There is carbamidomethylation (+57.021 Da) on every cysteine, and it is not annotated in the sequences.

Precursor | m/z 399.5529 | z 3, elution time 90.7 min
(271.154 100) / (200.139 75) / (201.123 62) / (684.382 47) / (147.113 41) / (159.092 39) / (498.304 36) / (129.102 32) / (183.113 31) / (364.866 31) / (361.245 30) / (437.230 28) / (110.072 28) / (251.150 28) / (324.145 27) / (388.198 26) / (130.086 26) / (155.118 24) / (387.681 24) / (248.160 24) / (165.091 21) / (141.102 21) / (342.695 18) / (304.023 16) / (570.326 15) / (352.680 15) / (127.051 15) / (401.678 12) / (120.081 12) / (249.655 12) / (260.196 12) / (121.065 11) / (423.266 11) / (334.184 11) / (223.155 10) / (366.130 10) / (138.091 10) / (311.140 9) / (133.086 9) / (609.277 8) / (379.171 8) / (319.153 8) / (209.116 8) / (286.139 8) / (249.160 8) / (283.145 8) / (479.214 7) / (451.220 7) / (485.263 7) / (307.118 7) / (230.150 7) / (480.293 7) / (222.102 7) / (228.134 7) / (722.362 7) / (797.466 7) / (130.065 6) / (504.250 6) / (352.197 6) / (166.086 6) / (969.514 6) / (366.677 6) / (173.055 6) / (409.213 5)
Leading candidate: NLGDIWHLTK, 99%
Mods: none; Formula: C55H85N15O15; Calculated monoisotopic mass: 1195.6350 Da; Mass error: +1.6 ppm; Share of listed intensity explained: 42%; Cleavages seen: 7 of 9; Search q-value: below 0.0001; From protein: Prophage protein (HCBAA847_1873, A0AAI8MP07); Location: 86-95; Taxon: Helicobacter cinaedi; Measured neutral mass: 1195.637 Da
Peak annotations:
(271.154 100) [?] / (200.139 75) [a2] / (201.123 62) [?] / (684.382 47) [y5] / (147.113 41) [y1] / (159.092 39) [immonium W] / (498.304 36) [y4] / (129.102 32) [y1-H2O] / (183.113 31) [?] / (364.866 31) [?] / (361.245 30) [y3] / (437.230 28) [IWH internal] / (110.072 28) [immonium H] / (251.150 28) [?] / (324.145 27) [?] / (388.198 26) [?] / (130.086 26) [y1-NH3] / (155.118 24) [?] / (387.681 24) [?] / (248.160 24) [y2] / (165.091 21) [?] / (141.102 21) [?] / (342.695 18) [y5++] / (304.023 16) [?] / (570.326 15) [?] / (352.680 15) [?] / (127.051 15) [?] / (401.678 12) [?] / (120.081 12) [?] / (249.655 12) [y4++] / (260.196 12) [?] / (121.065 11) [?] / (423.266 11) [?] / (334.184 11) [y5-NH3++] / (223.155 10) [?] / (366.130 10) [?] / (138.091 10) [?] / (311.140 9) [?] / (133.086 9) [?] / (609.277 8) [?] / (379.171 8) [?] / (319.153 8) [?] / (209.116 8) [?] / (286.139 8) [LGD internal] / (249.160 8) [?] / (283.145 8) [?] / (479.214 7) [?] / (451.220 7) [?] / (485.263 7) [y8++] / (307.118 7) [?] / (230.150 7) [y2-H2O] / (480.293 7) [y4-H2O] / (222.102 7) [?] / (228.134 7) [b2] / (722.362 7) [?] / (797.466 7) [y6] / (130.065 6) [?] / (504.250 6) [?] / (352.197 6) [HLT internal] / (166.086 6) [?] / (969.514 6) [y8] / (366.677 6) [?] / (173.055 6) [?] / (409.213 5) [?]

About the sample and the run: The sample under study is from Helicobacter cinaedi CCUG 18818 = ATCC BAA-847. Conditions of this sample: strain: ATCC BAA-847. The proteins were cleaved with trypsin. Instrument used: Q Exactive HF.